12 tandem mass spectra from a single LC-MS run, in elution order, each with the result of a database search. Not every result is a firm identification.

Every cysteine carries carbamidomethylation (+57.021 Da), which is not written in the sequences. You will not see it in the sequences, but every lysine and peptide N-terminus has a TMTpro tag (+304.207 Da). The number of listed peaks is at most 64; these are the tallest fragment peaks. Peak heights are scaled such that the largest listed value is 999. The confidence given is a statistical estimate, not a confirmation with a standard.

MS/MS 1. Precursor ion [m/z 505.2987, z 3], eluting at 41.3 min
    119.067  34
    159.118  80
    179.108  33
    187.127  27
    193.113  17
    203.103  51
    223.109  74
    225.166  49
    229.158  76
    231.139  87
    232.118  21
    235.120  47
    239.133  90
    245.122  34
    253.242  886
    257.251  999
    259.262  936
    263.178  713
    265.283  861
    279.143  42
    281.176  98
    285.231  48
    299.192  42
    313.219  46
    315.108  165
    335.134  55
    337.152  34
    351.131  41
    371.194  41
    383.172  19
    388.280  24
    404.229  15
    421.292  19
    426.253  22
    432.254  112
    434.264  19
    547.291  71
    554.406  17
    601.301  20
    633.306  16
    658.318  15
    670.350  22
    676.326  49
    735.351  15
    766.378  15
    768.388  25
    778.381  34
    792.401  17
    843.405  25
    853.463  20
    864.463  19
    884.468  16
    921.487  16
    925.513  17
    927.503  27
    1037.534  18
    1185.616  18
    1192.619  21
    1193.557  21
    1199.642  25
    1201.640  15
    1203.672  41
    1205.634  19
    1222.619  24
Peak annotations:
mz,ion
432.254,y4
547.291,y5
676.326,y6
245.122,y2-NH3
658.318,y6-H2O
Candidates, best first:
1. KTEDAVSR (prob. 0.90)
Molecular formula: C52[13C]14H114N14[15N]4O21
Calculated mass: 1512.8757 Da
Intensity explained: 4%
Stretches of unproven order: K1-T2, A5-R8

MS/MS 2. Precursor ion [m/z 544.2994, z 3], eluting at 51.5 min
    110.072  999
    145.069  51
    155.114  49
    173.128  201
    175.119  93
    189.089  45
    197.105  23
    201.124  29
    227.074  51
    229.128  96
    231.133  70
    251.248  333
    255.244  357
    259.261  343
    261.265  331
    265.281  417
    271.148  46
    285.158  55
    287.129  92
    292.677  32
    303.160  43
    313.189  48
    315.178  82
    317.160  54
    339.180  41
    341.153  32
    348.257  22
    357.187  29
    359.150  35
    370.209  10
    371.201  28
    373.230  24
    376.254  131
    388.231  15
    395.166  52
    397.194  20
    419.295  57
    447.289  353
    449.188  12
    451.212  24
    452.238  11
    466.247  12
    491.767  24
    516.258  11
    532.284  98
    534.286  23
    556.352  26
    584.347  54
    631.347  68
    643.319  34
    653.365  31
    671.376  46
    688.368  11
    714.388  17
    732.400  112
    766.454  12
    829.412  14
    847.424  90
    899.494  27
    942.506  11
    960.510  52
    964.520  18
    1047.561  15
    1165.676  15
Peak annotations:
mz,ion
175.119,y1
388.231,y4
532.284,y6
631.347,y7
732.400,y8
847.424,y9
960.510,y10
376.254,b1
447.289,b2
584.347,b3
292.677,b3 2+
671.376,b4
899.494,b6
229.128,y2-NH3
371.201,y4-NH3
714.388,y8-H2O
829.412,y9-H2O
942.506,y10-H2O
653.365,b4-H2O
766.454,b5-H2O
491.767,b7-H2O 2+
348.257,a1
419.295,a2
556.352,a3
173.128,int. SI-CO
201.124,int. SI
110.072,imm H
Candidates, best first:
1. AAHSIDTVGSAAAR (prob. 0.99)
Molecular formula: C62[13C]7H116N20[15N]2O23
Calculated mass: 1629.8759 Da
Intensity explained: 48%
Stretches of unproven order: G9-S10

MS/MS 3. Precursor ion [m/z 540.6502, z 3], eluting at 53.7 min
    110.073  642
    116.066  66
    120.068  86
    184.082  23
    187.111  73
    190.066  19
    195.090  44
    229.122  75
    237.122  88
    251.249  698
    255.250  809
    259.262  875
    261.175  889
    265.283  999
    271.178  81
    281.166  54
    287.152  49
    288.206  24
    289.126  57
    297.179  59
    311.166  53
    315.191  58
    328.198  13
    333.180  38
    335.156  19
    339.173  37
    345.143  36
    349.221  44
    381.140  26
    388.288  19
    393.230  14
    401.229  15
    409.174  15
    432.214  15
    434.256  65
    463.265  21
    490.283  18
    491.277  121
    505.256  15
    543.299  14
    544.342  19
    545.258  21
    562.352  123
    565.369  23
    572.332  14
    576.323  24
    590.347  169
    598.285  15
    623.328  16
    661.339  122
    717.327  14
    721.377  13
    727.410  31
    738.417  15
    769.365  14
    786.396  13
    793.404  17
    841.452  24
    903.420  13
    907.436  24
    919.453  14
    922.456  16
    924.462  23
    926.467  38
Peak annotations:
mz,ion
565.369,y2
434.256,b1
491.277,b2
590.347,b3
727.410,b4
841.452,b6
572.332,b3-H2O
562.352,a3
110.073,imm H
Candidates, best first:
1. EGVHGGTLNK (prob. 0.98)
Molecular formula: C58[13C]14H120N16[15N]4O21
Calculated mass: 1618.9288 Da
Intensity explained: 17%
Stretches of unproven order: T7-L8, N9-K10

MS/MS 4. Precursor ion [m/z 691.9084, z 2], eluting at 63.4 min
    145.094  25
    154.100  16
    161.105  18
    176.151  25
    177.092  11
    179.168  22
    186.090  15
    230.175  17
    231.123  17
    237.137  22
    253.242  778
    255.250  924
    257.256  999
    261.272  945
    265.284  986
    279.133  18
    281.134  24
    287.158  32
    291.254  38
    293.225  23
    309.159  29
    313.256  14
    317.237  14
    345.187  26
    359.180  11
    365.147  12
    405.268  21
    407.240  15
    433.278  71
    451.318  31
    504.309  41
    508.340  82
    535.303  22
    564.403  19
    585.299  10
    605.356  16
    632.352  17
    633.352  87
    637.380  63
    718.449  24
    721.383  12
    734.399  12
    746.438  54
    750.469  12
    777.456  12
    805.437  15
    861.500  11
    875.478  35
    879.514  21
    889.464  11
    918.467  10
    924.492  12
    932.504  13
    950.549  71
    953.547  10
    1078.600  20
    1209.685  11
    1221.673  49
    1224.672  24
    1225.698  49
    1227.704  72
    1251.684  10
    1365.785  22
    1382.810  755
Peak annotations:
mz,ion
451.318,y1
508.340,y2
637.380,y3
750.469,y4
879.514,y5
950.549,y6
433.278,b1
504.309,b2
633.352,b3
746.438,b4
875.478,b5
932.504,b6
861.500,y5-H2O
605.356,a3
1382.810,precursor
Candidates, best first:
1. QAEIEGK (prob. 0.90)
Molecular formula: C48[13C]14H105N11[15N]4O19
Calculated mass: 1381.8062 Da
Intensity explained: 20%
Stretches of unproven order: none

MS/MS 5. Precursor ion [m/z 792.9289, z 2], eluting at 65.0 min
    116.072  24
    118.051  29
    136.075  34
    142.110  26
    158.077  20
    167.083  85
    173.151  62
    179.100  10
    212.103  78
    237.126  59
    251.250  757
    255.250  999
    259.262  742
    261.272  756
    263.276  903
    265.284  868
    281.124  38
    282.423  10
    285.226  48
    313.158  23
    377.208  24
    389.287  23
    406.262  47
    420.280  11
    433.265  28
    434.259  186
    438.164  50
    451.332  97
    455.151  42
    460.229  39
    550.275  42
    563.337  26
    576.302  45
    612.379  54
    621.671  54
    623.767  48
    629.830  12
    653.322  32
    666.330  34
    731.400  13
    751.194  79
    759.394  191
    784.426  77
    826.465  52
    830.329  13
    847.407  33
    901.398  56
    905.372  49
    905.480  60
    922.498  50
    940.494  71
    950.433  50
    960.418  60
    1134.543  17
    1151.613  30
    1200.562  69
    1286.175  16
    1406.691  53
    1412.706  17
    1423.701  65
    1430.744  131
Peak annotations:
mz,ion
826.465,y4
940.494,y5
1151.613,y7
576.302,y7 2+
434.259,b1
759.394,b4
1134.543,b7
922.498,y5-H2O
406.262,a1
731.400,a4
784.426,precursor-NH3 2+
136.075,imm Y
Candidates, best first:
1. EPNNPYDK (prob. 0.90)
Molecular formula: C58[13C]14H111N13[15N]4O22
Calculated mass: 1583.8441 Da
Intensity explained: 11%
Stretches of unproven order: P2-N3, P5-D7

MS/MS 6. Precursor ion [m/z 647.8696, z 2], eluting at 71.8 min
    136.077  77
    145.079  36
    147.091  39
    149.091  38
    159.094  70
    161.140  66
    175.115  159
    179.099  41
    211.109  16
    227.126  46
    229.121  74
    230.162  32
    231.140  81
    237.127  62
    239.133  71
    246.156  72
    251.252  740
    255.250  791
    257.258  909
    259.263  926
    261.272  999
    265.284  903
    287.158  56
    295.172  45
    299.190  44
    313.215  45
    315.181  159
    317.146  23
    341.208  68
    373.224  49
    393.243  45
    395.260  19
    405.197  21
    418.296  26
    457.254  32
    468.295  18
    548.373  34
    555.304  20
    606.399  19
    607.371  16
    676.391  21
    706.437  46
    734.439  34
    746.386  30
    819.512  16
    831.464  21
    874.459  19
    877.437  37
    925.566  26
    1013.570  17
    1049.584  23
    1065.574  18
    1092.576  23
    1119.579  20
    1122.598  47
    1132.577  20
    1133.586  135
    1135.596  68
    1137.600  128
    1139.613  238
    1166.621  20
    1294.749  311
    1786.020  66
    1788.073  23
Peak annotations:
mz,ion
246.156,y2
877.437,y8
418.296,b1
734.439,b4
1049.584,b7
706.437,a4
Candidates, best first:
1. LSTQLSDAR (prob. 0.50)

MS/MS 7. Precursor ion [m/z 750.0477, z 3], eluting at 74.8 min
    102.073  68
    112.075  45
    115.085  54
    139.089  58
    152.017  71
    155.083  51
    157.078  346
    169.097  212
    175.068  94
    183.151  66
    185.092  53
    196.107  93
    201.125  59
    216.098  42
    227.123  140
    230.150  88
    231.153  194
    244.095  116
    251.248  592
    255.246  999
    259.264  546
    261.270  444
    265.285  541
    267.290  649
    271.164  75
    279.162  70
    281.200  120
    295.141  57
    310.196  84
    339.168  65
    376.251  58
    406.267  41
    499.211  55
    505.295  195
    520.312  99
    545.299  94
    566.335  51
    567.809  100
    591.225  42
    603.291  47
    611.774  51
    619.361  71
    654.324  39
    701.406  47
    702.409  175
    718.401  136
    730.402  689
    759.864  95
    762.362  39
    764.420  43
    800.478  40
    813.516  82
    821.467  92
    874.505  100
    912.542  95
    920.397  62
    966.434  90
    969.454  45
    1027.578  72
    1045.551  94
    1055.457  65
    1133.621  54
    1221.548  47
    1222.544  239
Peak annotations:
mz,ion
545.299,y5
966.434,y9
1221.548,y12
759.864,y15 2+
376.251,b1
505.295,b2
730.402,b4
1027.578,b7
702.409,a4
Candidates, best first:
1. AEPQPLSPASSSCSVSSPR (prob. 0.90)
Molecular formula: C87[13C]7H155N25[15N]2O34S
Calculated mass: 2247.1126 Da
Intensity explained: 16%
Stretches of unproven order: P3-Q4, P5-S7, P8-S10, S11-S14, V15-R19

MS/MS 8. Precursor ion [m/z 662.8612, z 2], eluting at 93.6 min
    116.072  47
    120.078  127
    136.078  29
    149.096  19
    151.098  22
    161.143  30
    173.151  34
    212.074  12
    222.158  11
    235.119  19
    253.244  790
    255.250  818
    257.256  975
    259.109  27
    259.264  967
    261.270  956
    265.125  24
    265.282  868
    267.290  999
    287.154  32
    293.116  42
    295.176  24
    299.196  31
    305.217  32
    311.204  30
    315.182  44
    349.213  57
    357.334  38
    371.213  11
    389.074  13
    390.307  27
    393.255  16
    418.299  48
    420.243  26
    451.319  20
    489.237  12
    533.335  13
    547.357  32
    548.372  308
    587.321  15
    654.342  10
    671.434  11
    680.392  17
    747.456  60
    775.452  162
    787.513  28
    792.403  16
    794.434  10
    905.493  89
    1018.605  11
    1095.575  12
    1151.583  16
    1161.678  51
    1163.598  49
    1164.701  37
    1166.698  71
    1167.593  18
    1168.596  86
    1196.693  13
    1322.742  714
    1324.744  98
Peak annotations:
mz,ion
792.403,y6
905.493,y7
420.243,b1
533.335,b2
680.392,b3
794.434,b4
654.342,precursor-NH3 2+
120.078,imm F
305.217,cleaved tag
Candidates, best first:
1. DIFNNEIR (prob. 0.90)
Molecular formula: C52[13C]7H94N14[15N]2O18
Calculated mass: 1323.7108 Da
Intensity explained: 4%
Stretches of unproven order: N5-R8

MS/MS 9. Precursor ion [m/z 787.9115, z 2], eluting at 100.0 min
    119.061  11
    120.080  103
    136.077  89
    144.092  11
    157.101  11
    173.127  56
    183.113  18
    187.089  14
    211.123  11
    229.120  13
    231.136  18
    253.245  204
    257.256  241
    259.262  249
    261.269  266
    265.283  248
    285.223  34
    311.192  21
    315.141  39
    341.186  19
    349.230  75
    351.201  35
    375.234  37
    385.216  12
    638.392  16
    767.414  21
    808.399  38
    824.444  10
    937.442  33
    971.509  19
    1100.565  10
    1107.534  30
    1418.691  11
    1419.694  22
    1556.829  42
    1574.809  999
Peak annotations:
mz,ion
375.234,y3
808.399,y7
937.442,y8
1107.534,y10
638.392,b3
767.414,b4
824.444,b5
971.509,b6
1574.809,precursor
120.080,imm F
136.077,imm Y
Candidates, best first:
1. YAVEGFNDSLR (prob. 0.90)
Molecular formula: C64[13C]7H108N16[15N]2O22
Calculated mass: 1573.8061 Da
Intensity explained: 45%
Stretches of unproven order: A2-V3, N7-D8, S9-R11

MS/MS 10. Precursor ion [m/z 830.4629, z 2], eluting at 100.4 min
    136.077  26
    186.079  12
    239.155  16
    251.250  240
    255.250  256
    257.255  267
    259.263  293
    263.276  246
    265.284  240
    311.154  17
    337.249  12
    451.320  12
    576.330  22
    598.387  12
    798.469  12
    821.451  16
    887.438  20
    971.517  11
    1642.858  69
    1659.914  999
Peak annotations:
mz,ion
451.320,y1
598.387,y2
971.517,y6
576.330,b3
821.451,precursor-H2O 2+
1659.914,precursor
Candidates, best first:
1. GVDLSGNDFK (prob. 0.90)
Molecular formula: C61[13C]14H120N14[15N]4O23
Calculated mass: 1658.9125 Da
Intensity explained: 38%
Stretches of unproven order: G1-D3, S5-D8

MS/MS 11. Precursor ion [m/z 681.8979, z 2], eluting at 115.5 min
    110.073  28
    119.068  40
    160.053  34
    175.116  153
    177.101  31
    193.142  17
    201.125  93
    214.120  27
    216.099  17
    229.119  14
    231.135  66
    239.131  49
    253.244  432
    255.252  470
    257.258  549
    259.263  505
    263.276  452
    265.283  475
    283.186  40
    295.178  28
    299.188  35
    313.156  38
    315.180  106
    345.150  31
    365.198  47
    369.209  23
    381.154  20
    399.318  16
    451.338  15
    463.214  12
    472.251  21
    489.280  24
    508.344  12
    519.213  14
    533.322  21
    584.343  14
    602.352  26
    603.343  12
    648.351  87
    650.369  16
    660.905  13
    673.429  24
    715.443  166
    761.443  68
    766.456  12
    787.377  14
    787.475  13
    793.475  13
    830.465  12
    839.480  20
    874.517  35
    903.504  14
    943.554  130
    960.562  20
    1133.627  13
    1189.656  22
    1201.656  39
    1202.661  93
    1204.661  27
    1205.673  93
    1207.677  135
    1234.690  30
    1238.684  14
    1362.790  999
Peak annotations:
mz,ion
175.116,y1
489.280,y4
602.352,y5
715.443,y6
830.465,y7
943.554,y8
533.322,b2
648.351,b3
761.443,b4
874.517,b5
472.251,y4-NH3
584.343,y5-H2O
1362.790,precursor
Candidates, best first:
1. DIDLLSQVR (prob. 0.90)
Molecular formula: C53[13C]7H104N14[15N]2O19
Calculated mass: 1361.7839 Da
Intensity explained: 29%
Stretches of unproven order: S6-V8

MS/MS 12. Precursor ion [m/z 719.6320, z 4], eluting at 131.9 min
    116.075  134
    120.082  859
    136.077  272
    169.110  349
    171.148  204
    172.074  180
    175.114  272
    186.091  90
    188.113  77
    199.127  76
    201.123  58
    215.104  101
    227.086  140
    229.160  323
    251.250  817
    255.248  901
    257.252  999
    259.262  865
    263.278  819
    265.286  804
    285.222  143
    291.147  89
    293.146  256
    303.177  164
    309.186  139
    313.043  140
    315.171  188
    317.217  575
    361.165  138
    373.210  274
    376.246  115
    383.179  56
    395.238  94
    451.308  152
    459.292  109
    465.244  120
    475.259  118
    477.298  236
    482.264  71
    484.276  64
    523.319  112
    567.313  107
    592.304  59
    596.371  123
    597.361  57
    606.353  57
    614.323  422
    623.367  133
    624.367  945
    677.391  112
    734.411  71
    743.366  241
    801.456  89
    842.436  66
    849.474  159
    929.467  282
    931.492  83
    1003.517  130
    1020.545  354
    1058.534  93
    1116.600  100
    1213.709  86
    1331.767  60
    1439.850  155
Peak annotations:
mz,ion
303.177,y2
614.323,y5
743.366,y6
842.436,y7
929.467,y8
376.246,b1
477.298,b2
624.367,b3
849.474,b5
1020.545,b7
1331.767,b10
459.292,b2-H2O
606.353,b3-H2O
1003.517,b7-NH3
1116.600,b8-NH3
596.371,a3
373.210,int. VVSS
120.082,imm F
Candidates, best first:
1. ATFPQNGLVVSSVDVQSVEPVDQR (prob. 0.90)
Molecular formula: C119[13C]7H204N32[15N]2O42
Calculated mass: 2874.5048 Da
Intensity explained: 30%
Stretches of unproven order: P4-Q5, N6-G7, L8-V10, S11-Q16, P20-D22, Q23-R24

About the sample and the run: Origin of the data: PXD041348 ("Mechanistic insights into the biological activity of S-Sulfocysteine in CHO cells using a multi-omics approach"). The sample was sourced from Cricetulus griseus. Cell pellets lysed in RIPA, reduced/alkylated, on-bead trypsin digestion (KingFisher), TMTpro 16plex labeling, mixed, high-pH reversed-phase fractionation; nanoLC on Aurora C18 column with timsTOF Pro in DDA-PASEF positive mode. The sample: run type: fraction series; strain: CHO-K1 GS; material: cells; extract: tryptic peptides, high pH reversed-phase fraction; fraction: fraction 2. Enzyme used for proteolysis: trypsin. Measured on timsTOF Pro.